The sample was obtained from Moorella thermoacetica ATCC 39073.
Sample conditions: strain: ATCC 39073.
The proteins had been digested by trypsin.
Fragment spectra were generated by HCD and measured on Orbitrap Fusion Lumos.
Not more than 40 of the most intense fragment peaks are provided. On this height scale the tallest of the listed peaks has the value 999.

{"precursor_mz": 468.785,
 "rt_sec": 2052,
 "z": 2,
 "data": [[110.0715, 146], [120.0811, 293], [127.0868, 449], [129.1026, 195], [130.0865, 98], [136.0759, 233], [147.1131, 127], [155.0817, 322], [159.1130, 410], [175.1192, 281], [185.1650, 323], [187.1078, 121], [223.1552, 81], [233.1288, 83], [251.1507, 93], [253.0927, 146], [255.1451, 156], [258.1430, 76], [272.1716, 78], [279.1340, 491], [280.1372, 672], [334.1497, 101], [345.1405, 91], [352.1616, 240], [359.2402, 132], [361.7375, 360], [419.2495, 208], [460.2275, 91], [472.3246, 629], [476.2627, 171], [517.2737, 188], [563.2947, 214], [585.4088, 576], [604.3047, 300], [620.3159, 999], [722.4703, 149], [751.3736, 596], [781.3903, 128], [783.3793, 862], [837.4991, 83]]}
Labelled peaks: 175.1192 (y1) | 359.2402 (y3) | 472.3246 (y4) | 585.4088 (y5) | 722.4703 (y6) | 361.7375 (y6 2+) | 837.4991 (y7) | 419.2495 (y7 2+) | 352.1616 (b3) | 233.1288 (b4 2+) | 334.1497 (b3-H2O) | 187.1078 (a2) | 110.0715 (imm. H)
Candidate: VDHLLALR (prob. 0.99)
Mods: none
Formula: C42H73N13O11
Calculated mass: 935.5553 Da
Matched intensity: 28%
Bond coverage: 6 of 7
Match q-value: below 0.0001
Residues whose order the peaks leave open: A6-L7
Apparently also in the isolation window: GPYGSGFPR [z=2] - 155.0817 (b2) | 272.1716 (y2) | 476.2627 (y4) | 563.2947 (y5) | 620.3159 (y6) | 783.3793 (y7)